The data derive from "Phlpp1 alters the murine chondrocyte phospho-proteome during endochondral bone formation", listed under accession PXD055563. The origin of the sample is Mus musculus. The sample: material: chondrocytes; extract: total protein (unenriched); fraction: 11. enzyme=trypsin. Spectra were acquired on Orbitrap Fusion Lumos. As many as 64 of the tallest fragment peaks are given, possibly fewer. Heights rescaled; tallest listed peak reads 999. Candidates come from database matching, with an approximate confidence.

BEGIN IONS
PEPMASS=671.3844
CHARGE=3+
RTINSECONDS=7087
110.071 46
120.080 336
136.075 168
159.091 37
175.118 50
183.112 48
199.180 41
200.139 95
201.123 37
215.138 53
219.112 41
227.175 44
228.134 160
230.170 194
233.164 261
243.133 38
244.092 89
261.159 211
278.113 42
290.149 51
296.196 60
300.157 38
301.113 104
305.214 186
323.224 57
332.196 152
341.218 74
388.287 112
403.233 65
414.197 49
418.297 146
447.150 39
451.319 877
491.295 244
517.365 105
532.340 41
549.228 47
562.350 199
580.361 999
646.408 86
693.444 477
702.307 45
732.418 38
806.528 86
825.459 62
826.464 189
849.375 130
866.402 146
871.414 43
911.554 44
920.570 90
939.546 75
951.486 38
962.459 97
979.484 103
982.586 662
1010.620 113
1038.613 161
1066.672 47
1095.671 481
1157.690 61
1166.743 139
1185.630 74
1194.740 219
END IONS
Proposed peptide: LFAAYNEGIINLLEK(+304.21)
Confidence in the match: 0.99
Alternative assignments: nothing close
Modifications: a TMTpro tag on K15; Elemental formula: C88[13C]7H151N19[15N]2O26; Calculated monoisotopic mass: 2011.1315 Da; Precursor mass error: -0.0 ppm; Explained intensity: 59%; Source protein: Phosphatidylinositol-binding clathrin assembly protein (Picalm, Q7M6Y3); Location: 207-221; Taxon: Mus musculus; Stretches of unproven order: L1-F2, Y5-G8
Ions assigned: 120.080 (imm. F), 136.075 (imm. Y), 199.180 (internal II-CO), 200.139 (internal IN-CO), 215.138 (internal LE-CO), 219.112 (internal FA), 227.175 (internal II), 228.134 (internal IN), 233.164 (a2+), 243.133 (internal LE), 244.092 (internal NE), 261.159 (b2+), 278.113 (internal YN), 290.149 (internal FAA), 300.157 (internal EGI), 301.113 (internal NEG), 305.214 (whole tag), 332.196 (b3+), 341.218 (internal IIN), 403.233 (b4+), 414.197 (internal NEGI), 451.319 (y1+), 562.350 (y2-H2O+), 580.361 (y2+), 693.444 (y3+), 806.528 (y4+), 849.375 (b8-NH3+), 866.402 (b8+), 920.570 (y5+), 951.486 (a9+), 962.459 (b9-NH3+), 979.484 (b9+)